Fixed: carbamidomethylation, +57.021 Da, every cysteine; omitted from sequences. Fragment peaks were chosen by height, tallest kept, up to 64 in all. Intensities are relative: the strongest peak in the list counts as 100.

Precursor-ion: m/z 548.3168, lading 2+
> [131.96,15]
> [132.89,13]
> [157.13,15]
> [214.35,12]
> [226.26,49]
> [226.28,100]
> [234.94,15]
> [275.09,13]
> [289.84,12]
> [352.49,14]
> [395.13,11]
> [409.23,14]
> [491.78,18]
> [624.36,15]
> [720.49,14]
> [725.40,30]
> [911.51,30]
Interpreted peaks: a2 = 157.13, y3 = 409.23, y9(2+) = 491.78, y5 = 624.36, y6 = 725.40, y8 = 911.51
Ranked matches:
1. LASVTSKPHR 0.99
PTMs: none; Bonds covered: 5 of 9; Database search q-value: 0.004; Protein match: 3-hydroxybutyryl-CoA dehydrogenase (CHLRE_12g534350v5, A0A2K3D509); Location: 127-136; Organism: Chlamydomonas reinhardtii

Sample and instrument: Organisms in this study: Synechocystis sp. PCC 6803 and Chlamydomonas reinhardtii. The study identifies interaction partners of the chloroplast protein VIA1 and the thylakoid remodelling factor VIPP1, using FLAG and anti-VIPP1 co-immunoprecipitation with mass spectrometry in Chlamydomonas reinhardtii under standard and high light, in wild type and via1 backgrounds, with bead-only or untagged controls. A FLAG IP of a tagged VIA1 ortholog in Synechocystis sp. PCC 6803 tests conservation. Digestion was done with trypsin. Fragmentation technique: HCD.